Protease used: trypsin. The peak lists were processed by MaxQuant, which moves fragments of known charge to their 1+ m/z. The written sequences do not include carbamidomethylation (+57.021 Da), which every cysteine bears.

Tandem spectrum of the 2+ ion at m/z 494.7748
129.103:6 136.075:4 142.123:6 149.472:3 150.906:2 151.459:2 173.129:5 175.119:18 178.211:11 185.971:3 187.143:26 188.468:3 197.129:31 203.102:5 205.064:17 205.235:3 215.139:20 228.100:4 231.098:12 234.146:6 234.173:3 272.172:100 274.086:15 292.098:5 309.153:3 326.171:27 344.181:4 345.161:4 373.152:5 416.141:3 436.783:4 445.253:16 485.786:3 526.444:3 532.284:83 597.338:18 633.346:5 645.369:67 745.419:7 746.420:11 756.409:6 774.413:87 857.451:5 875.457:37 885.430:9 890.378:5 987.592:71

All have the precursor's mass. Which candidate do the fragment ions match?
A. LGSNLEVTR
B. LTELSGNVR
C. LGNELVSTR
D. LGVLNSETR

Option B.

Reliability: almost certain
Explained peaks: 175.119 y1, 187.143 a2, 197.129 b2-18, 203.102 internal TE-28, 215.139 b2, 231.098 internal TE, 326.171 b3-18, 344.181 b3, 445.253 y4, 532.284 y5, 645.369 y6, 756.409 y7-18, 774.413 y7, 857.451 y8-18, 875.457 y8